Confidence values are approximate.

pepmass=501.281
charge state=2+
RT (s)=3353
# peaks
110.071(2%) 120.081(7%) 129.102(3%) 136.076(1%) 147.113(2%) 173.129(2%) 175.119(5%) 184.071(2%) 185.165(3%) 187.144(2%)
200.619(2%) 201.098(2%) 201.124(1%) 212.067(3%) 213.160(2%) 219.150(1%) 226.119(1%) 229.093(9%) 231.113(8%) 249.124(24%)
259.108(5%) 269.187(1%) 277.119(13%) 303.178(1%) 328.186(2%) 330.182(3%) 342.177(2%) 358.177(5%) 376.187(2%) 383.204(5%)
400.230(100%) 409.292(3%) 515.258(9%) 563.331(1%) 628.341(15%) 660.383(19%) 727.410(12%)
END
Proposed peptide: NNIPLQFR
Estimated confidence: confident
Mods: none
Molecular formula: C45H72N14O12
Explained intensity: 17%
Bonds covered: 4 of 7
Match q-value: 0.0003
From protein: M20/M25/M40 family metallo-hydrolase (GQ588_07565, A0A857DGQ9)
Protein positions: 278-285
Observed mass: 1000.547 Da
Order not shown by the fragments: L5-F7
Annotation: [(120.081, "imm F"), (175.119, "y1"), (201.098, "a2"), (212.067, "b2-NH3"), (229.093, "b2"), (342.177, "b3"), (563.331, "y4"), (660.383, "y5")]
Probable co-eluting peptide: EFVLDPGAR, 2+, precursor 502.26. Ions: b2 277.119, y3 303.178, b3 376.187, y4 400.230, y5 515.258, y6 628.341, y7 727.410

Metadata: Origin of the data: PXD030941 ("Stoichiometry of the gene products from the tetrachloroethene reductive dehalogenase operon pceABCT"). The sample material stems from Dehalobacter restrictus. The protein sample was treated with trypsin for digestion. Fragment spectra were generated by HCD and measured on Orbitrap Exploris 480.